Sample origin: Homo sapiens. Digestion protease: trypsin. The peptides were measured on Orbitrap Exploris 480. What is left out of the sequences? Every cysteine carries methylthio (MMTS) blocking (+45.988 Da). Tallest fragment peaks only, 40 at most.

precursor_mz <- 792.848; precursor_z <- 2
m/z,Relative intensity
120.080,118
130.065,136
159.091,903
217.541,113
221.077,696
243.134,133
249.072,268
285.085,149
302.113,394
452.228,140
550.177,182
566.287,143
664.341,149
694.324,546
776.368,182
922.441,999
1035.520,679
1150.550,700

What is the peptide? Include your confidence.
CVWDIEVQNNYR (confident, 99%)

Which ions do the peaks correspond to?
922.44 -> y7, 159.09 -> imm. W, 1150.55 -> y9, 221.08 -> a2, 1035.52 -> y8, 694.32 -> y5, 302.11 -> int WD, 249.07 -> b2, 550.18 -> b4, 776.37 -> y6-NH3, 452.23 -> y3, 243.13 -> int IE

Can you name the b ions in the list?
b2 and b4.

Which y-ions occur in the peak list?
y3, y5, y7, y8 and y9.

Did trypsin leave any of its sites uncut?
Missed cleavages: none.